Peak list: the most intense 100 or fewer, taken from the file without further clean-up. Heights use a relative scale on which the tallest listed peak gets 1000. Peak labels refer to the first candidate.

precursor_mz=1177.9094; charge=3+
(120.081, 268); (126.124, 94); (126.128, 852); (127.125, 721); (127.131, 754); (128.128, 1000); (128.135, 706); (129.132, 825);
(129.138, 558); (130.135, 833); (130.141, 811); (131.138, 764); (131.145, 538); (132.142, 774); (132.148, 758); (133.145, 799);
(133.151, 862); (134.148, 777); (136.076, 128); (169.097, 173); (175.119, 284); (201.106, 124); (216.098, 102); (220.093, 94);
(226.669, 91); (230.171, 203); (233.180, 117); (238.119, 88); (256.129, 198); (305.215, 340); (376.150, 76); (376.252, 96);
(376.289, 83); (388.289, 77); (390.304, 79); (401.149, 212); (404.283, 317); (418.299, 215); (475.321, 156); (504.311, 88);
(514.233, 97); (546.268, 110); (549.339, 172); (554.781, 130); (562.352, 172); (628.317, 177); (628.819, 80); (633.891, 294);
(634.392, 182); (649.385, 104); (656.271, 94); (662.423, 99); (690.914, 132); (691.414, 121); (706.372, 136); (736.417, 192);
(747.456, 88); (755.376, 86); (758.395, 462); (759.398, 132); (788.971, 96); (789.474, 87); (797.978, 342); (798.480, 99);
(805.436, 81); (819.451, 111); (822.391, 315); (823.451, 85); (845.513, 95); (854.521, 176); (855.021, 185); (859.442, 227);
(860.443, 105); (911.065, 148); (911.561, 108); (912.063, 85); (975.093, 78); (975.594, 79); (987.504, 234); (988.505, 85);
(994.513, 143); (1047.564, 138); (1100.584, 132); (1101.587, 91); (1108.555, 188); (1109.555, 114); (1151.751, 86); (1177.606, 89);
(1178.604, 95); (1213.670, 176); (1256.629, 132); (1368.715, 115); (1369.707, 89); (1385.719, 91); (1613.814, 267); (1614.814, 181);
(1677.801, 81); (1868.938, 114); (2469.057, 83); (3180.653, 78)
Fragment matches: 175.119 -> y(1), 822.391 -> y(6), 1677.801 -> y(14), 404.283 -> b(1), 475.321 -> b(2), 562.352 -> b(3), 649.385 -> b(4), 736.417 -> b(5), 823.451 -> b(6), 994.513 -> b(8), 1108.555 -> b(9), 1368.715 -> b(11), 758.395 -> y(6)-64, 859.442 -> y(7)-64, 987.504 -> y(8)-64, 1100.584 -> y(9)-64, 1213.670 -> y(10)-64, 1385.719 -> y(12)-64, 1613.814 -> y(14)-64, 1868.938 -> y(17)-64, 805.436 -> b(6)-18, 376.289 -> a(1), 238.119 -> int SPA-18, 256.129 -> int SPA, 401.149 -> int PMGD, 514.233 -> int PMGDI, 120.081 -> F immonium, 305.215 -> whole tag, 126.124 -> tag reporter, 126.128 -> tag reporter, 127.125 -> tag reporter, 127.131 -> tag reporter, 128.128 -> tag reporter, 128.135 -> tag reporter, 129.132 -> tag reporter, 129.138 -> tag reporter, 130.135 -> tag reporter, 130.141 -> tag reporter, 131.138 -> tag reporter, 131.145 -> tag reporter, 132.142 -> tag reporter, 132.148 -> tag reporter, 133.145 -> tag reporter, 133.151 -> tag reporter, 134.148 -> tag reporter, 759.398 -> y(6)-64 13C, 860.443 -> y(7)-64 13C, 988.505 -> y(8)-64 13C, 1101.587 -> y(9)-64 13C, 1109.555 -> b(9) 13C, 1369.707 -> b(11) 13C, 1614.814 -> y(14)-64 13C
Match: (tmtpro)-VASSSSGNNFLSGSPASPMGDILQTPQFQM(ox)R
Probability correct: 0.99
Lower-ranked matches: none close
Modified residues: a TMTpro tag on the N-terminus and oxidation on M30
Theoretical neutral mass: 3530.7095 Da
Precursor error: -0.9 ppm
Backbone bonds with an ion: 12 of 30
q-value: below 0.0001
Organism: Homo sapiens

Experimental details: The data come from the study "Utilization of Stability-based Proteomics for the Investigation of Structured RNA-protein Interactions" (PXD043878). Taxon: Homo sapiens. Experimental condition: strain: LNCaP; material: nuclear lysate. Cleaved with trypsin. The fragmentation method was HCD, and the measurements were made on Orbitrap Exploris 480.